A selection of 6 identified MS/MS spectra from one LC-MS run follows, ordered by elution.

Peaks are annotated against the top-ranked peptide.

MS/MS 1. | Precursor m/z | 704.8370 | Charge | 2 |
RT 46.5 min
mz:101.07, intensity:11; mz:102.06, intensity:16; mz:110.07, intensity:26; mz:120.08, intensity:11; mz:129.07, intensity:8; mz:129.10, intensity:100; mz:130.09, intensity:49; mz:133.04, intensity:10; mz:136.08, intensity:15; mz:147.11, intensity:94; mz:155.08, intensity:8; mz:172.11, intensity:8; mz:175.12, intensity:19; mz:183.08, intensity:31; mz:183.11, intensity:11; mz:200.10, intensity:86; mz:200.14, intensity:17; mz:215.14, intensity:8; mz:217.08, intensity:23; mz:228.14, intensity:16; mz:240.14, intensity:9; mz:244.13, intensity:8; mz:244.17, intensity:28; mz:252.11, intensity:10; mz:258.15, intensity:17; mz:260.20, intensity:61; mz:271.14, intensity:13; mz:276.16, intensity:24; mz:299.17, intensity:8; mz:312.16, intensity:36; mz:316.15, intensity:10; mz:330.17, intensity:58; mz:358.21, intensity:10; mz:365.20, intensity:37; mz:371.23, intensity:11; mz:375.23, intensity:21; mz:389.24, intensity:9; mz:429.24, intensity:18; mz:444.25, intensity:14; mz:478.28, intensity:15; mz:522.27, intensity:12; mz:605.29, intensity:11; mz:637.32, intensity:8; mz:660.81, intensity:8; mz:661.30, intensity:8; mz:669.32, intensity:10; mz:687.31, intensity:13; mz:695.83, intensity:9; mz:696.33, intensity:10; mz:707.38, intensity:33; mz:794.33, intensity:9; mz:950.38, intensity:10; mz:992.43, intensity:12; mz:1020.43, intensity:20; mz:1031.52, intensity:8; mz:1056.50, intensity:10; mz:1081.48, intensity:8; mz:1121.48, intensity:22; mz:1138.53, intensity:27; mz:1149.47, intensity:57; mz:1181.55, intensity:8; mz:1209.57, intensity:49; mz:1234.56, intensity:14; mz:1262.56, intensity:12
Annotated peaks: 129.10 -> y1-H2O+; 147.11 -> y1+; 200.10 -> b2+; 260.20 -> y2+; 1149.47 -> b11+; 1209.57 -> y11+; 130.09 -> y1-NH3+; 183.08 -> b2-NH3+; 1138.53 -> y10+; 1121.48 -> a11+; 1020.43 -> b10+; 102.06 -> imm. E; 1234.56 -> a12+; 271.14 -> b3+; 1262.56 -> b12+; 992.43 -> a10+; 371.23 -> y3-H2O+; 605.29 -> y11++; 101.07 -> imm. Q; 696.33 -> p-H2O++ M+1; 669.32 -> y12++; 316.15 -> internal-EVS; 695.83 -> p-H2O++; 389.24 -> y3+; 660.81 -> y12-NH3++; 637.32 -> y5+; 129.07 -> internal-AG; 172.11 -> a2+
Top hit: AQAGEEVSPEELK with a sodium ion in place of a proton (+21.982 Da); the site is not settled, strong, 90%

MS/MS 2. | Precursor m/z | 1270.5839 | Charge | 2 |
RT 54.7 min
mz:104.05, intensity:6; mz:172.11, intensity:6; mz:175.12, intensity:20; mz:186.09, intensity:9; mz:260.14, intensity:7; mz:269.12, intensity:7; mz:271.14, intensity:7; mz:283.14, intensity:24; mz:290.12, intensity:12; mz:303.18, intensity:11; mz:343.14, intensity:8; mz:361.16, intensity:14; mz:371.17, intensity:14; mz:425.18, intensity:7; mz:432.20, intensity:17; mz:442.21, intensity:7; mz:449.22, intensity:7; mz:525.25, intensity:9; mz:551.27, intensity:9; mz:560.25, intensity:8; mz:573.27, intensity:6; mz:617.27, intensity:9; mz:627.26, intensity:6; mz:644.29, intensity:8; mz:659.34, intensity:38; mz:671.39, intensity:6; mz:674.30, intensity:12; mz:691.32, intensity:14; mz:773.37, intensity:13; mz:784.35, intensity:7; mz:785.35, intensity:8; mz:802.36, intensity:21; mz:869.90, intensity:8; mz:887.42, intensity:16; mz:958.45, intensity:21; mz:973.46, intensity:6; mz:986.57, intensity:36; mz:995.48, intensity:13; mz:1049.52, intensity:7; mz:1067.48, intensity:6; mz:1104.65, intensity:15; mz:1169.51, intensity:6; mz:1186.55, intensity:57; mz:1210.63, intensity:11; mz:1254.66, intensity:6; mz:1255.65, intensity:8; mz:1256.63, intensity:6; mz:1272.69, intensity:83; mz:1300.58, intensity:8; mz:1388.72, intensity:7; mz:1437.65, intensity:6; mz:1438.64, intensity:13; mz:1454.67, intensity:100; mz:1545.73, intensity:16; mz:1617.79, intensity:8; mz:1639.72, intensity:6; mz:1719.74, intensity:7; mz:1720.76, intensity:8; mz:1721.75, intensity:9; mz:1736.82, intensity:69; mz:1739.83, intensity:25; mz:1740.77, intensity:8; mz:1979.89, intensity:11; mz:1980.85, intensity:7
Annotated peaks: 1454.67 -> y13+; 1736.82 -> y16+; 1186.55 -> y10+; 659.34 -> y5+; 283.14 -> internal-GQP; 802.36 -> b9+; 958.45 -> y8+; 175.12 -> y1+; 432.20 -> b5+; 887.42 -> y7+; 371.17 -> internal-QGGQ; 361.16 -> b4+; 773.37 -> y6+; 290.12 -> b3+; 674.30 -> b8+; 303.18 -> y2+; 1721.75 -> y16-NH3+ M+2; 617.27 -> b7+; 186.09 -> internal-QG; 343.14 -> b4-H2O+; 1720.76 -> y16-NH3+ M+1; 1300.58 -> y11+; 560.25 -> b6+; 784.35 -> b9-H2O+; 271.14 -> internal-AAQ; 1719.74 -> y16-NH3+; 269.12 -> internal-PGN; 1169.51 -> y10-NH3+; 1437.65 -> y13-NH3+; 104.05 -> imm. M; 1639.72 -> y15+; 1067.48 -> b12-NH3+
Top hit: SAMAAQGGQPGQPGNPMANNPQMQR picked at isotope +2, very strong, 99%
PTMs: none | Theoretical neutral mass: 2537.1322 Da | Explained intensity: 60% | Order not fixed by the main ion series: S1-M3, G11-Q12, P13-G14, P16-M17, P21-M23

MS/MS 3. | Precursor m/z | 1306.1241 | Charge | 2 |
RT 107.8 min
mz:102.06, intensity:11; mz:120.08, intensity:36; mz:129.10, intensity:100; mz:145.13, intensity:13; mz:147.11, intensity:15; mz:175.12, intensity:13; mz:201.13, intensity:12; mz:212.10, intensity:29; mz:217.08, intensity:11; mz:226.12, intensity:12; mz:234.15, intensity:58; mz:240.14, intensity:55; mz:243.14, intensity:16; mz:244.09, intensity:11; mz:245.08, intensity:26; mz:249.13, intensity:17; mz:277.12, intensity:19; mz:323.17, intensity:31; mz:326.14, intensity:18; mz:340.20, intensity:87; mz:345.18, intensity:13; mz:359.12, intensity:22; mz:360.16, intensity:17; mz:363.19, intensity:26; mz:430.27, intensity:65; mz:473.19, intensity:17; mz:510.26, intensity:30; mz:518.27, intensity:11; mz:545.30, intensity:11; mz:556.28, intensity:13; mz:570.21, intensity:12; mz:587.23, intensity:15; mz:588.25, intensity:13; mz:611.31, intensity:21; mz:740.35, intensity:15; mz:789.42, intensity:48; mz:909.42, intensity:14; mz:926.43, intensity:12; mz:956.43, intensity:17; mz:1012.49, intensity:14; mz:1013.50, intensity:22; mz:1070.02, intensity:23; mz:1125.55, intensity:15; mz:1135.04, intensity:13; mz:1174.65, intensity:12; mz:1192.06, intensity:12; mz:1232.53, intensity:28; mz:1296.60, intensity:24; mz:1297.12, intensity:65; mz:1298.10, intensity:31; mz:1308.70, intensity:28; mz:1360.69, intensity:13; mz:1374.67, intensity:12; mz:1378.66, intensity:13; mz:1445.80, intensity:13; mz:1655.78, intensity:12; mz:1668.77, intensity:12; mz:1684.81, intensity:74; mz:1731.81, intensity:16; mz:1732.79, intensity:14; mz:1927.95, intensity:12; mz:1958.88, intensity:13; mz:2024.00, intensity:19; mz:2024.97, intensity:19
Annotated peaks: 340.20 -> internal-PNK; 1684.81 -> y14+; 1297.12 -> p-NH3++; 234.15 -> y2+; 120.08 -> imm. F; 510.26 -> y4+; 1232.53 -> y10+; 363.19 -> y3+; 1296.60 -> p-H2O++; 359.12 -> internal-DEN; 611.31 -> y5+; 2024.00 -> y17+; 326.14 -> b3-H2O+; 473.19 -> b4+; 956.43 -> y8+; 587.23 -> b5+; 740.35 -> y6+; 1125.55 -> y19-NH3++; 1012.49 -> y17++; 345.18 -> y3-H2O+; 1360.69 -> b12-H2O+; 926.43 -> b8+; 570.21 -> b5-NH3+; 201.13 -> a2+; 102.06 -> a1+
Top hit: EVDENPNKPIELFESEETFEKS picked at isotope +1, strong, 90%
PTMs: none | Theoretical neutral mass: 2609.2021 Da | Explained intensity: 45% | Order not fixed by the main ion series: E1-E4, P6-K8, P9-L12, F13-E14, S15-E16, K21-S22

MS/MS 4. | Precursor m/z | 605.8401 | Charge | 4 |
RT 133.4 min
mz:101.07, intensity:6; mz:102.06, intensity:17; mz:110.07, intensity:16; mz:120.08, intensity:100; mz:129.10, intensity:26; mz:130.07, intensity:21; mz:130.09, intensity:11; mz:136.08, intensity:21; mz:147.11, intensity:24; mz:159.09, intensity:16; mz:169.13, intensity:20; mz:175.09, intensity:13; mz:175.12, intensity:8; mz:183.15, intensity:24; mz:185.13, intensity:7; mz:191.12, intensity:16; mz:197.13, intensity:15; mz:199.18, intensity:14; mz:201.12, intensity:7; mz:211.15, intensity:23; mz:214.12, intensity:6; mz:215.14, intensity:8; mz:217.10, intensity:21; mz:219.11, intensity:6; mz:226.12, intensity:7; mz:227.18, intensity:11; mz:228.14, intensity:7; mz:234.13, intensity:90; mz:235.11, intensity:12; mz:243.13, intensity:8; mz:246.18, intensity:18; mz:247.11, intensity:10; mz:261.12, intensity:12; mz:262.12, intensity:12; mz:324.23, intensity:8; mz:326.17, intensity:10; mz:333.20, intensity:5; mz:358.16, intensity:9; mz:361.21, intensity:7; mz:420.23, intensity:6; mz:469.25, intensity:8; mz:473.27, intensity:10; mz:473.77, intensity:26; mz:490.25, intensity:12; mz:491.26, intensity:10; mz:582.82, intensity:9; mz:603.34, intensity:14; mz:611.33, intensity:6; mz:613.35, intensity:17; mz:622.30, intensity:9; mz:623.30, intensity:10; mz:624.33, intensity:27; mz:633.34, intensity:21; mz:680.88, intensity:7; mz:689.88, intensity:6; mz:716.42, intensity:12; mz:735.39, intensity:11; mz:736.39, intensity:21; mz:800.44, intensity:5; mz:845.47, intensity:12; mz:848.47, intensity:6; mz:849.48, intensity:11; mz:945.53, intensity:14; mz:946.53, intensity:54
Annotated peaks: 120.08 -> imm. F; 624.33 -> b11-H2O++; 129.10 -> y1-H2O+; 147.11 -> y1+; 633.34 -> b11++; 246.18 -> y2+; 102.06 -> imm. E; 110.07 -> imm. H; 603.34 -> y5+; 716.42 -> y6+; 490.25 -> y4+; 235.11 -> a2+; 845.47 -> y7+; 130.09 -> y1-NH3+; 326.17 -> internal-PVE; 582.82 -> b10++; 358.16 -> internal-LED; 469.25 -> b8++; 680.88 -> b12-H2O++; 361.21 -> y3+; 689.88 -> b12++; 800.44 -> b7+
Top hit: DFNKPVVHINTIPVELLEDVK picked at isotope +1, very strong, 99%
PTMs: none | Theoretical neutral mass: 2418.3159 Da | Explained intensity: 38% | Order not fixed by the main ion series: D1-V7, I9-N10, P13-V14

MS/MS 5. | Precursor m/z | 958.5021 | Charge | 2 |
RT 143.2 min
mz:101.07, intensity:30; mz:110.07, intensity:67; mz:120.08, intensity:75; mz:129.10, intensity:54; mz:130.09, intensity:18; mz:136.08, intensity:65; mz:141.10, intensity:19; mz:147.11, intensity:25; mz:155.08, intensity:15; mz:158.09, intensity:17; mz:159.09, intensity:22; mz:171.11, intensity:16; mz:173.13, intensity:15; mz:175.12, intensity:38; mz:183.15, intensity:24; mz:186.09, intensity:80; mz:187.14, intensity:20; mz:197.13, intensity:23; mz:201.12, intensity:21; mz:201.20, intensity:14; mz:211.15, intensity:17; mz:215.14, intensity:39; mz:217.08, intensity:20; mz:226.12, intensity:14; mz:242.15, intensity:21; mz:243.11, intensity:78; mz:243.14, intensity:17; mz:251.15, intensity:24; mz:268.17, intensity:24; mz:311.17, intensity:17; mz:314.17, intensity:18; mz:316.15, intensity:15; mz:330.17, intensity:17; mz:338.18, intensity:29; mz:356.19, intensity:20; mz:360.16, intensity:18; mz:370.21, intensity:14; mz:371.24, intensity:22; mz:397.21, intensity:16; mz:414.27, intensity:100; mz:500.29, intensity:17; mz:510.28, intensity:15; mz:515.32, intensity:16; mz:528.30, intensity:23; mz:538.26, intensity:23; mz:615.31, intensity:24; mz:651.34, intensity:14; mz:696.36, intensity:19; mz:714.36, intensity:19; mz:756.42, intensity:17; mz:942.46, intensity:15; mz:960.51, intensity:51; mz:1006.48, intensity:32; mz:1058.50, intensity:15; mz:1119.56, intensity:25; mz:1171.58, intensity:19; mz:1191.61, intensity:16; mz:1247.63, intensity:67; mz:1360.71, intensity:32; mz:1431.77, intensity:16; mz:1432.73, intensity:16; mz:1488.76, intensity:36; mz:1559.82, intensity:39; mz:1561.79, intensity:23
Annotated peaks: 186.09 -> b2+; 243.11 -> b3+; 1247.63 -> y11+; 136.08 -> imm. Y; 1559.82 -> y15+; 175.12 -> y1+; 1488.76 -> y14+; 1360.71 -> y12+; 1006.48 -> y8+; 338.18 -> b4-H2O+; 1119.56 -> y9+; 615.31 -> y5+; 538.26 -> b7-NH3+; 371.24 -> y3+; 242.15 -> internal-AGI; 356.19 -> b4+; 500.29 -> y4+; 158.09 -> a2+; 1431.77 -> y13+; 651.34 -> b8-NH3+
Top hit: NAGIAGALGAIIYDDEPVR picked at isotope +1, very strong, 99%
PTMs: none | Theoretical neutral mass: 1913.9847 Da | Explained intensity: 39% | Order not fixed by the main ion series: N1-A2, G9-A10, I12-D14, P17-V18

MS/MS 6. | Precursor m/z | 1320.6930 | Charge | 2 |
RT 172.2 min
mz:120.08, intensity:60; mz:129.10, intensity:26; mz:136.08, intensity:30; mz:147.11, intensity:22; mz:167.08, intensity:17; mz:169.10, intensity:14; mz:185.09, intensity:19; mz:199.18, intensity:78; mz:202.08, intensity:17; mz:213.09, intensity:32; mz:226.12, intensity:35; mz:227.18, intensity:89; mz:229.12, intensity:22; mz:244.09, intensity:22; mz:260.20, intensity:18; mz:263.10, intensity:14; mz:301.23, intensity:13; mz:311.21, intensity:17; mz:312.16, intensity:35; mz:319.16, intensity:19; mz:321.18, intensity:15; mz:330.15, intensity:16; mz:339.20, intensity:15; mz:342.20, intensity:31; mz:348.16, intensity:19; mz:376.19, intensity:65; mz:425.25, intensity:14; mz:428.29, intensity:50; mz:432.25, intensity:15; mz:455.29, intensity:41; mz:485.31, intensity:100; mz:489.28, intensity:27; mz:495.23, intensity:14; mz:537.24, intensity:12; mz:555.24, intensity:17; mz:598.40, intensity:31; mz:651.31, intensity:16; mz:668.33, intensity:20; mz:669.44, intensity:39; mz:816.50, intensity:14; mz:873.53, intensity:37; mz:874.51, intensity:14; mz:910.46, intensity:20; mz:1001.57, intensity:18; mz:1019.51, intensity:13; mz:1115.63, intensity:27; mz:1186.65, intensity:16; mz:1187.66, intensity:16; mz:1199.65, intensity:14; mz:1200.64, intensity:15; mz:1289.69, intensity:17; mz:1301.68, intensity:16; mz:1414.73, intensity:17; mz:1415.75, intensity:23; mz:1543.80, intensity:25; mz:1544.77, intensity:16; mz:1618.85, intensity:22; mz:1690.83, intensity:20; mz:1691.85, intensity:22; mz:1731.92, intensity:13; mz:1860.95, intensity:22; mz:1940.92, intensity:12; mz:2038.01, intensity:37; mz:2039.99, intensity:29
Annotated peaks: 485.31 -> y5+; 227.18 -> b2+; 199.18 -> a2+; 376.19 -> internal-LDF; 120.08 -> imm. F; 428.29 -> y4+; 455.29 -> b4+; 669.44 -> y7+; 873.53 -> y9+; 2038.01 -> y19+; 226.12 -> internal-GPA; 342.20 -> internal-LLD; 598.40 -> y6+; 136.08 -> imm. Y; 489.28 -> internal-LLDF; 1115.63 -> y11+; 129.10 -> y1-H2O+; 1543.80 -> y15+; 147.11 -> y1+; 244.09 -> internal-EN; 229.12 -> internal-LD; 348.16 -> internal-PSY; 185.09 -> internal-PS; 1001.57 -> y10+; 260.20 -> y2+; 1414.73 -> y14+; 167.08 -> internal-PS-H2O; 330.15 -> internal-PSY-H2O; 1187.66 -> y12+ M+1; 1186.65 -> y12+; 339.20 -> internal-ALGP; 495.23 -> internal-FPSY; 816.50 -> y8+; 263.10 -> internal-DF; 169.10 -> internal-PA; 1019.51 -> y19++
Top hit: LLLDFPSYFENNANQGFALGPALK picked at isotope +1, very strong, 98%
PTMs: none | Theoretical neutral mass: 2638.3431 Da | Explained intensity: 69% | Order not fixed by the main ion series: L3-D4, P6-F9, P21-A22

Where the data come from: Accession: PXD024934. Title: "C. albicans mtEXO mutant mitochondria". Sample: Candida albicans. Sample details: material: isolated mitochondria; extract: FASP trypsin digest. Digestion was done with trypsin. Acquired on LTQ Orbitrap Elite with HCD.